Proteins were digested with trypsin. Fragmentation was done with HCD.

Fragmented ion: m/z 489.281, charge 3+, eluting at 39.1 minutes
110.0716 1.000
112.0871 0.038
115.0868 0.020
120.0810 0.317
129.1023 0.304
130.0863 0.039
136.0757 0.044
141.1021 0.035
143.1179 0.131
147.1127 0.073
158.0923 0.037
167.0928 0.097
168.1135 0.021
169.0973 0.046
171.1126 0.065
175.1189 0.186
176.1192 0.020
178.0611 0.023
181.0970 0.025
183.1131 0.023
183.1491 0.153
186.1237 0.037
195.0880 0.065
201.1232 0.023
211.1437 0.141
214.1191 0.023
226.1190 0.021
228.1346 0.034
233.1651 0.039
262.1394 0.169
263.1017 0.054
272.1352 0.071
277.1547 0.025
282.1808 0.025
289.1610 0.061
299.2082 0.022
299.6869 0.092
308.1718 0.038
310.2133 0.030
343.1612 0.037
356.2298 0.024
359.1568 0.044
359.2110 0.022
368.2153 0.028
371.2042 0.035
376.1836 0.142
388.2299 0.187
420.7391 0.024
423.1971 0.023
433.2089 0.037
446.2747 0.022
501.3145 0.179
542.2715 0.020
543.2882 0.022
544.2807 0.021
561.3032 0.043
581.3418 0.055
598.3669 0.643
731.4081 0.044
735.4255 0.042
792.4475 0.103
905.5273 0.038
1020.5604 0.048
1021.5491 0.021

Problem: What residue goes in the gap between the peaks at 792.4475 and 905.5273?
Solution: The separation is 113.0798, consistent with leucine or isoleucine (L/I) at residue mass 113.0841.

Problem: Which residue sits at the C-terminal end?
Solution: R, that is, arginine.

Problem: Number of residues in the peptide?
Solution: It has 13 residues.

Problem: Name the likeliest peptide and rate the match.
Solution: {"KGLFDLGHPLVNR": "near certain"}

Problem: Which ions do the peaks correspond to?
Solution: immonium H 110.0716 | y5 598.3669 | immonium F 120.0810 | y3 388.2299 | y1 175.1189 | y4 501.3145 | int PL-28 183.1491 | int LFD 376.1836 | int PL 211.1437 | int GL-28 143.1179 | y7 792.4475 | int GH-28 167.0928 | y5^2 299.6869 | y2-17 272.1352 | int GL 171.1126 | int GH 195.0880 | y2 289.1610 | y5-17 581.3418 | int FD 263.1017 | y9 1020.5604 | b2-17 169.0973 | b7 731.4081 | b5 561.3032 | y6 735.4255 | y8 905.5273 | immonium R-17 112.0871 | int LGH 308.1718 | b2 186.1237 | int GLFD 433.2089 | y1-17 158.0923 | b3-18^2 141.1021 | y3-17 371.2042 | int PLV 310.2133 | y6^2 368.2153 | b3-17 282.1808 | int DLGH 423.1971 | int VN 214.1191 | b3 299.2082 | b5-18 543.2882 | b4 446.2747 | b5-17 544.2807 | b2-18 168.1135